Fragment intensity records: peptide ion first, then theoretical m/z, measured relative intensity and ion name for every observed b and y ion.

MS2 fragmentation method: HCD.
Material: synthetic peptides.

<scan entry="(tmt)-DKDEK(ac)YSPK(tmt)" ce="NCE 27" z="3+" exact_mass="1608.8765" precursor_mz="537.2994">
<mz_values>237.168 280.684 359.184 362.216 376.276 444.237 447.268 473.328 525.769 560.361 569.285 588.319 717.362 723.424 887.467 893.529 1050.531 1137.562</mz_values>
<intensity_values>310 140 10 10 330 370 80 999 150 569 140 120 190 390 210 20 60 30</intensity_values>
<label>"y2++" "y3++" "b4++" "y4++" "y1" "b5++" "y5++" "y2" "b6++" "y3" "b7++" "b3" "b4" "y4" "b5" "y5" "b6" "b7"</label>
</scan>

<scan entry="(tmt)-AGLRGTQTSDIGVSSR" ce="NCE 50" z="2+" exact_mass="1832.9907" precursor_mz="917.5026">
<mz_values>175.119 262.151 301.207 349.183 358.229 471.313 505.273 608.828 618.357 627.414 733.384 785.483 1216.648</mz_values>
<intensity_values>999 220 500 130 799 430 70 470 509 80 60 110 170</intensity_values>
<label>"y1" "y2" "b1" "y3" "b2" "b3" "y5" "b10++" "y6" "b4" "y7" "b6" "b10"</label>
</scan>

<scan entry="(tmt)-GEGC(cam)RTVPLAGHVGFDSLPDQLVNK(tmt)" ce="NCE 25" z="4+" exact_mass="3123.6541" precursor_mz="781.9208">
<mz_values>376.276 490.319 521.808 589.387 628.319 657.330 695.025 702.471 732.883 765.718 782.417 808.404 846.099 879.122 1042.033</mz_values>
<intensity_values>20 70 80 60 20 40 50 20 10 20 999 50 60 20 80</intensity_values>
<label>"y1" "y2" "y7++" "y3" "b16+++" "b17+++" "b18+++" "y4" "b12++" "b20+++" "b13++" "b21+++" "b22+++" "b23+++" "b18++"</label>
</scan>

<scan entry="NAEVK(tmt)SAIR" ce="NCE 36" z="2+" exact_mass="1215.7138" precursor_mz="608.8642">
<mz_values>175.119 186.087 288.203 315.130 446.272 451.803 516.324 551.843 771.456 803.530 858.488 902.598 929.525 1031.641 1042.609</mz_values>
<intensity_values>999 420 70 230 120 579 220 190 150 130 140 130 370 100 569</intensity_values>
<label>"y1" "b2" "y2" "b3" "y4" "y6++" "y7++" "y8++" "b5" "y5" "b6" "y6" "b7" "y7" "b8"</label>
</scan>

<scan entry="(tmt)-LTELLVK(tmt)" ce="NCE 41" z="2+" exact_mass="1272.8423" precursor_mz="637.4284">
<mz_values>343.254 376.276 444.302 475.344 573.345 588.428 686.429 701.512 799.513 830.555 898.581 931.603</mz_values>
<intensity_values>569 909 300 589 999 430 899 280 669 140 220 290</intensity_values>
<label>"b1" "y1" "b2" "y2" "b3" "y3" "b4" "y4" "b5" "y5" "b6" "y6"</label>
</scan>

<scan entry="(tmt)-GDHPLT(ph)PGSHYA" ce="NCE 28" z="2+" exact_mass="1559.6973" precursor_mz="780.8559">
<mz_values>253.118 390.177 402.219 477.209 539.278 631.283 654.800 736.332 749.414 930.428 1022.434</mz_values>
<intensity_values>30 180 430 70 500 999 170 180 320 40 70</intensity_values>
<label>"y2" "y3" "b2" "y4" "b3" "y6" "b10++" "b11++" "b5" "b6" "y9"</label>
</scan>

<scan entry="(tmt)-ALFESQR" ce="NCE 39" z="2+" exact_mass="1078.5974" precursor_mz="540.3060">
<mz_values>175.119 301.207 303.178 390.210 414.291 519.252 561.360 666.321 690.402 777.434 779.405</mz_values>
<intensity_values>999 639 120 709 859 90 789 240 959 330 310</intensity_values>
<label>"y1" "b1" "y2" "y3" "b2" "y4" "b3" "y5" "b4" "b5" "y6"</label>
</scan>

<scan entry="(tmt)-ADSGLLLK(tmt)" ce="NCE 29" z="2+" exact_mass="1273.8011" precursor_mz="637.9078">
<mz_values>301.207 376.276 416.234 489.360 503.266 602.444 673.372 715.528 772.549 786.456 859.581 899.540 974.608</mz_values>
<intensity_values>270 490 999 360 120 120 240 60 130 430 949 320 250</intensity_values>
<label>"b1" "y1" "b2" "y2" "b3" "y3" "b5" "y4" "y5" "b6" "y6" "b7" "y7"</label>
</scan>

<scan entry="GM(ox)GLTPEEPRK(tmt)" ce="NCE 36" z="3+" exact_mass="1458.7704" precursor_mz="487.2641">
<mz_values>205.064 262.086 315.218 376.276 379.740 444.261 492.787 543.311 573.270 599.853 628.364 984.568</mz_values>
<intensity_values>180 150 519 140 100 60 919 569 20 140 999 70</intensity_values>
<label>"b2" "b3" "y3++" "y1" "y4++" "y5++" "y6++" "y7++" "b6" "y8++" "y9++" "y6"</label>
</scan>

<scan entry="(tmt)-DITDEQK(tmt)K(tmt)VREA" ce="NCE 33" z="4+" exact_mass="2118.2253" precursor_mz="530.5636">
<mz_values>345.197 375.199 396.932 416.266 439.619 458.281 474.267 482.633 520.975 549.329 554.658 559.329 582.352 592.352 674.356 803.398 831.483</mz_values>
<intensity_values>100 10 10 30 180 60 10 999 20 60 10 30 50 90 210 30 10</intensity_values>
<label>"b1" "y3" "y6+++" "y5++" "y7+++" "b2" "y4" "y8+++" "y9+++" "b8+++" "y10+++" "b3" "b9+++" "y11+++" "b4" "b5" "y10++"</label>
</scan>

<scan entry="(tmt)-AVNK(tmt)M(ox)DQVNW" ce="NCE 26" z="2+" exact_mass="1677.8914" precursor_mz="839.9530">
<mz_values>301.207 319.140 400.276 509.810 514.319 546.267 567.323 631.352 680.887 737.908 871.577 1133.639 1261.698 1279.630 1360.766 1378.699</mz_values>
<intensity_values>100 80 100 40 40 70 719 270 629 999 40 120 40 90 80 90</intensity_values>
<label>"b1" "y2" "b2" "b5++" "b3" "y4" "b6++" "b7++" "b8++" "b9++" "b4" "b6" "b7" "y8" "b8" "y9"</label>
</scan>